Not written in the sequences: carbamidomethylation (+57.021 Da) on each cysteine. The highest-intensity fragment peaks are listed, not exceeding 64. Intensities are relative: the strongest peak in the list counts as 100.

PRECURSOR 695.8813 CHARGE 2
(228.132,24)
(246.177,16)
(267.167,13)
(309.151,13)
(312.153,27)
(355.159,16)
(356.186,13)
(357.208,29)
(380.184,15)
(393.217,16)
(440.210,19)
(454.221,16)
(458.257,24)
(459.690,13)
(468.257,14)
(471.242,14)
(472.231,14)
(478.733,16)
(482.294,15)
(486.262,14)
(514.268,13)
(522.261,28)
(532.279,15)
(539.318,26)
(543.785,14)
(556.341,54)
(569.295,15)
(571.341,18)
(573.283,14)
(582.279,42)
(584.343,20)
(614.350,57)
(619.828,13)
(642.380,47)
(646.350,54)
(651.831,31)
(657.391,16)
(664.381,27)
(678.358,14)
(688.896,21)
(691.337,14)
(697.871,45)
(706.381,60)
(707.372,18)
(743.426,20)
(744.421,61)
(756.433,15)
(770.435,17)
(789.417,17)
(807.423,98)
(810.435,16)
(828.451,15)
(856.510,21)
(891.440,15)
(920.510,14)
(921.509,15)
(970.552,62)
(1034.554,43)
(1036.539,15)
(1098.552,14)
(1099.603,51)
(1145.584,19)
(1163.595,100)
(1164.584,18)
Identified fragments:
246.177: y_2 +VK
393.217: y_3 +M[Oxidation]
522.261: y_4 +E
706.381: y_6 +AL
807.423: y_7 +T
920.510: y_8 +L
1034.554: y_9 +N
1163.595: y_10 +E
646.350: y_11^2 +K
357.208: b_3 +VKE
584.343: b_5 +NL
756.433: b_7 +TA
1145.584: b_10 +LEM[Oxidation]
458.257: y_4-64
571.341: y_5-64
642.380: y_6-64
743.426: y_7-64
789.417: y_7-18
856.510: y_8-64
970.552: y_9-64
1099.603: y_10-64
614.350: y_11-64^2
556.341: a_5
921.509: y_8 isotope
Sequence: VKENLTALEM[Oxidation]VK [0.99]
Elemental formula: C60H107N15O20S | Monoisotopic mass: 1389.7538 Da | Bonds covered: 10 of 11 | Protein match: Caspase-1 (Casp1, P29452) | Organism: Mus musculus | Residues the ladder does not order: V11-K12

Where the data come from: The analysed material came from Mus musculus. The study asks how macrophage metabolism and proteome are reprogrammed in two mouse models of beta-globin disorders: Berkeley sickle cell mice (Berk-ss) and beta-thalassemia mice (Hbbth3/+). Both are compared with background C57BL6/J mice. Spleen macrophages, liver macrophages and peripheral blood mononuclear cells were profiled by metabolomics and proteomics. Digested with trypsin. MS/MS acquired on timsTOF Pro 2.